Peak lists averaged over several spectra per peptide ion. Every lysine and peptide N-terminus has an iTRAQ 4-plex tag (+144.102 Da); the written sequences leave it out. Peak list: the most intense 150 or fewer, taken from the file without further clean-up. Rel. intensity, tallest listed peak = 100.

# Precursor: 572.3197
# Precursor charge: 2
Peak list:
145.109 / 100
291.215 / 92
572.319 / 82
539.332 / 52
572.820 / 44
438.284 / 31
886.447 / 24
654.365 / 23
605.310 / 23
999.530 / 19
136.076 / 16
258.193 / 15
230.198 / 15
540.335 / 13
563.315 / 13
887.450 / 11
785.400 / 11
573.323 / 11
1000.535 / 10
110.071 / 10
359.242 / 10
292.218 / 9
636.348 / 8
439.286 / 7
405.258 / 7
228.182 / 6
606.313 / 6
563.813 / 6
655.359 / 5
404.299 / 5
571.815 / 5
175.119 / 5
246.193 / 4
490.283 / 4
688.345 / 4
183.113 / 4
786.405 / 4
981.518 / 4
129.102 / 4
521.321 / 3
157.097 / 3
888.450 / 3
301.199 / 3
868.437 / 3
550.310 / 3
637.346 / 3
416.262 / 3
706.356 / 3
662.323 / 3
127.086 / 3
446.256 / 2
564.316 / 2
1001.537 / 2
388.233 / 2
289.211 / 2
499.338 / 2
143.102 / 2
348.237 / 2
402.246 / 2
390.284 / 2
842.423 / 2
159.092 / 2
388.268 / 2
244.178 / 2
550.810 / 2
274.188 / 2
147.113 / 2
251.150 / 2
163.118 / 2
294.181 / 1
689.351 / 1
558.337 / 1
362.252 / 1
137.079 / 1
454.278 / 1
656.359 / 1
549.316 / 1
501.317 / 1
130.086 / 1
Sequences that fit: {"LTMDTFK": 0.99}
Mods: only the fixed ones
Chemical formula: C46[13C]6H86N10[15N]2O14S
Monoisotopic mass: 1142.6249 Da
Intensity explained: 81%
Residues the ladder does not order: none
Peaks accounted for: 145.109 is intact tag; 230.198 is a1; 258.193 is b1; 274.188 is y1-17; 291.215 is y1; 292.218 is y1+i; 359.242 is b2; 438.284 is y2; 439.286 is y2+i; 490.283 is b3; 521.321 is y3-18; 539.332 is y3; 540.335 is y3+i; 563.315 is p-18^2; 563.813 is p-18^2+i; 564.316 is p-18^2+2i; 572.319 is p^2; 572.820 is p^2+i; 573.323 is p^2+2i; 605.310 is b4; 606.313 is b4+i; 636.348 is y4-18; 637.346 is y4-18+i; 654.365 is y4; 655.359 is y4+i; 656.359 is y4+2i; 688.345 is b5-18; 689.351 is b5-18+i; 706.356 is b5; 785.400 is y5; 786.405 is y5+i; 868.437 is y6-18; 886.447 is y6; 887.450 is y6+i; 888.450 is y6+2i

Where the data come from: Species: Plasmodium falciparum. Method used for fragmentation: HCD.